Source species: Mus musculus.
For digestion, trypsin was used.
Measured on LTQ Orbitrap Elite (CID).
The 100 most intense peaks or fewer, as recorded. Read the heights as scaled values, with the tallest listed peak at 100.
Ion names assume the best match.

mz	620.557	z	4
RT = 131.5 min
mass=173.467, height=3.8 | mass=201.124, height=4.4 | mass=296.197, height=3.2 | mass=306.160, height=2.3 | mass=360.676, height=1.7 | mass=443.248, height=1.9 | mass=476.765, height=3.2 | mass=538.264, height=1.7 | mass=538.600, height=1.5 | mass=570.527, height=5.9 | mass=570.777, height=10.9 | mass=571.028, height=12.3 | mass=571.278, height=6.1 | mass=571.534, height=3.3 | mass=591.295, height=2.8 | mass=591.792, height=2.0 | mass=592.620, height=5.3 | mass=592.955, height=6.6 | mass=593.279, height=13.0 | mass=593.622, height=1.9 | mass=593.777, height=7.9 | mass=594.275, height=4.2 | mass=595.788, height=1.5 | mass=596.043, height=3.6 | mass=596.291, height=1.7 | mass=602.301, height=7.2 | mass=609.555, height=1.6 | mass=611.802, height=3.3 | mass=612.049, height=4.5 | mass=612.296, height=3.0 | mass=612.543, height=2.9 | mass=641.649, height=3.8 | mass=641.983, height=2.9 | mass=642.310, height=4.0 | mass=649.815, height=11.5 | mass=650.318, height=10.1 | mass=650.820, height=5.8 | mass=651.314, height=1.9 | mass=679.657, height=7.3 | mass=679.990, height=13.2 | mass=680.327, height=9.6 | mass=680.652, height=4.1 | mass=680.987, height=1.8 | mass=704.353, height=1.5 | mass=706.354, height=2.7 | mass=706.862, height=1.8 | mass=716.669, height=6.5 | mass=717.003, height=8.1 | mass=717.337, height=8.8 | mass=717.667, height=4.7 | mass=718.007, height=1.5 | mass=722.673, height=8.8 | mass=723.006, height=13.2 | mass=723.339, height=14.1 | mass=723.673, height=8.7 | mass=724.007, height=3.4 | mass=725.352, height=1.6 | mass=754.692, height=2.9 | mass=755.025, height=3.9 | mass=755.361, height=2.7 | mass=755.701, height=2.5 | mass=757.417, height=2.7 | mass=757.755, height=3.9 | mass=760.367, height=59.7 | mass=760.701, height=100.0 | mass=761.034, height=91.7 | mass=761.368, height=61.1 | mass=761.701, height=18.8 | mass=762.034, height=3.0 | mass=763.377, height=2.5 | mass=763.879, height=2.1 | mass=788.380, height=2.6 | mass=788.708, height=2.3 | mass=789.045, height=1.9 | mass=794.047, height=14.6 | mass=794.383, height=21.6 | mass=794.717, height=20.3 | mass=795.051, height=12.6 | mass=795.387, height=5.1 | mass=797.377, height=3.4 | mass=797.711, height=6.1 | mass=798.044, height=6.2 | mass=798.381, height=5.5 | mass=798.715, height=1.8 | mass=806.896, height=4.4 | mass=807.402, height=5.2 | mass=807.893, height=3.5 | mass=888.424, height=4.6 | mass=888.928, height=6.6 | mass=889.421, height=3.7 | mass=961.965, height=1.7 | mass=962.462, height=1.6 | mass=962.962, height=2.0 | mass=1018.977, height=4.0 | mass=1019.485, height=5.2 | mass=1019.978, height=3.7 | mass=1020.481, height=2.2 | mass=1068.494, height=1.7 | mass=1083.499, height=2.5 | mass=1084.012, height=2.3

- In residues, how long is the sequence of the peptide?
  20 residues in total.

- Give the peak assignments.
  y2+ 306.160; y4+ 591.295; y5++ 360.676; y9++ 593.279; y10++ 649.815; y11++ 706.354; y12++ 763.377; y13++ 806.896; y13+++ 538.264; y14++ 888.424; y14+++ 592.620; y15++ 961.965; y15+++ 641.649; y16++ 1018.977; y16+++ 679.657; y17++ 1083.499; y17+++ 722.673; y18+++ 760.367; y18++++ 570.527; y19+++ 794.047; y19++++ 595.788; b2+ 201.124; b4+ 443.248; b6+ 704.353; b9+ 1068.494; b18+++ 725.352; b3-H2O+ 296.197; b14-NH3++ 807.402; y13+++ isotope 538.600; y18++++ isotope 570.777; y18++++ 2nd isotope 571.028; y18++++ 3rd isotope 571.278; y14+++ isotope 592.955; y9++ isotope 593.777; y9++ 2nd isotope 594.275; y19++++ isotope 596.043; y19++++ 2nd isotope 596.291; y15+++ isotope 641.983; y10++ isotope 650.318; y10++ 2nd isotope 650.820; y16+++ isotope 679.990; y16+++ 2nd isotope 680.327; y11++ isotope 706.862; y17+++ isotope 723.006; y17+++ 2nd isotope 723.339; y17+++ 3rd isotope 723.673; y18+++ isotope 760.701; y18+++ 2nd isotope 761.034; y18+++ 3rd isotope 761.368; y12++ isotope 763.879; y19+++ isotope 794.383; y19+++ 2nd isotope 794.717; y19+++ 3rd isotope 795.051; y14++ isotope 888.928; y15++ isotope 962.462; y15++ 2nd isotope 962.962; y16++ isotope 1019.485; y16++ 2nd isotope 1019.978; y16++ 3rd isotope 1020.481

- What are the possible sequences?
  1. VTLENFYSNLIAQHEEREMR [very strong, 99%]